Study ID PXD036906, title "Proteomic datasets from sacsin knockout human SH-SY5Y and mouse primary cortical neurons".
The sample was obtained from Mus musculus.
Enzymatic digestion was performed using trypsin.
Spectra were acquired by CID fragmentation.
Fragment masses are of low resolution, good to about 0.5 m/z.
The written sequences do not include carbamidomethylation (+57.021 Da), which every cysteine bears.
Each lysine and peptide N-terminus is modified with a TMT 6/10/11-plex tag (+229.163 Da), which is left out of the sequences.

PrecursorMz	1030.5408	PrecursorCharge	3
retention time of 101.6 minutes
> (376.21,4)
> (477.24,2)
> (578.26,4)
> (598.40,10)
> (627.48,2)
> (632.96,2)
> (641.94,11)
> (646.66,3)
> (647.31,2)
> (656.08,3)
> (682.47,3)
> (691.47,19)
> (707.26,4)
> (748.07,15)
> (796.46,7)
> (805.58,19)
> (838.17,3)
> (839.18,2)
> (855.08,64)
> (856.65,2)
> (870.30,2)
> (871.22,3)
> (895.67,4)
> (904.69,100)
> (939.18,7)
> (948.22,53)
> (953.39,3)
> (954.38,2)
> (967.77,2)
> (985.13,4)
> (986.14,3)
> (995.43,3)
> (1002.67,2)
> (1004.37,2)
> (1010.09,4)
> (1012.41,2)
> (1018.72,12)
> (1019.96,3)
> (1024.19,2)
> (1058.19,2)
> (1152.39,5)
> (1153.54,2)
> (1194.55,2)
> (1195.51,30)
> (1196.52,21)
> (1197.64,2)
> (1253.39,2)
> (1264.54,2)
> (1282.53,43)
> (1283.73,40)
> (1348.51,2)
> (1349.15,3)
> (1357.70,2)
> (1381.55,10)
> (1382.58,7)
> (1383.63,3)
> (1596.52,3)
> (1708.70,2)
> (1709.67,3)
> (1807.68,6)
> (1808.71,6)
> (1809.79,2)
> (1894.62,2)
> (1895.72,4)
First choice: GQFYLDAQTGALDVVSPLDYETTK
Assignment confidence: 0.99
Runners-up: -
Molecular formula: C134[13C]8H219N29[15N]2O45
Mass error: -0.2 ppm
Cleavages seen: 12 of 23
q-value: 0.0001
Protein match: Cadherin EGF LAG seven-pass G-type receptor 2 (Celsr2, Q9R0M0)
Location: 445-468
Order not fixed by the main ion series: G1-L5, A7-Q8, G10-L12, P17-D19, Y20-E21
Peak identities: 376.21 y1, 477.24 y2, 578.26 y3, 870.30 y5, 1195.51 y8, 598.40 y8^2, 1282.53 y9, 641.94 y9^2, 838.17 b5, 953.39 b6, 1152.39 b8, 1253.39 b9, 748.07 b12^2, 805.58 b13^2, 1807.68 b15, 904.69 b15^2, 948.22 b16^2, 796.46 b13-H2O^2, 691.47 y10^2 or b11^2, 855.08 y13^2 or b14^2, 1381.55 y10 or b11, 1153.54 b8+i, 1196.52 y8+i, 1808.71 b15+i